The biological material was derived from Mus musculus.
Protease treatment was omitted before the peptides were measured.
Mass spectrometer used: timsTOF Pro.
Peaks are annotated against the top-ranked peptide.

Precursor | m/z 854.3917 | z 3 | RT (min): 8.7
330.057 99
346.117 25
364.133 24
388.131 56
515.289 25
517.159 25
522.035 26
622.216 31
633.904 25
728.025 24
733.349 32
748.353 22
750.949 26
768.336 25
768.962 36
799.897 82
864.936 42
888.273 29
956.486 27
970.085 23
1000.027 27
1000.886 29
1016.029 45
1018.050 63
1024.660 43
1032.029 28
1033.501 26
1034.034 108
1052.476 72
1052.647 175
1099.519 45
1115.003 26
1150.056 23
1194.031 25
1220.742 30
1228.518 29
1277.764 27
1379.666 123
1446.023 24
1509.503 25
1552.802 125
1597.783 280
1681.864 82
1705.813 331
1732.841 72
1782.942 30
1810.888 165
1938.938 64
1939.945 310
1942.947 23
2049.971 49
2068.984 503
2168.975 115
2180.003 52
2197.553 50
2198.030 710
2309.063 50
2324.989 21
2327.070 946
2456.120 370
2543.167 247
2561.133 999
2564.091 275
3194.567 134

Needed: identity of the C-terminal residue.
Serine, S.

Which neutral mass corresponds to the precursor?
That works out to 2560.153 Da: (m/z − 1.00728) × 3.

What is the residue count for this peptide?
Residues: 24.

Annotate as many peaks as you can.
364.13  y3
622.22  y5
1509.50  y14
515.29  b5
1052.65  b10
1220.74  b12
1277.76  b13
1552.80  b16
1681.86  b17
1810.89  b18
1939.95  b19
2068.98  b20
2198.03  b21
1099.52  b21++
2327.07  b22
2456.12  b23
2180.00  b21-H2O
2309.06  b22-H2O
1024.66  a10
388.13  internal-EEE

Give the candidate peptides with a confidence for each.
GSLTRPKKAIPAGCGDEEEEEEES
Confidence: 99%

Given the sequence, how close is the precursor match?
The m/z calculates to 854.3939, so the error is -2.6 ppm.

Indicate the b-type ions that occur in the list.
b5, b10, b12, b13, b16, b17, b18, b19, b20, b21, b22 and b23.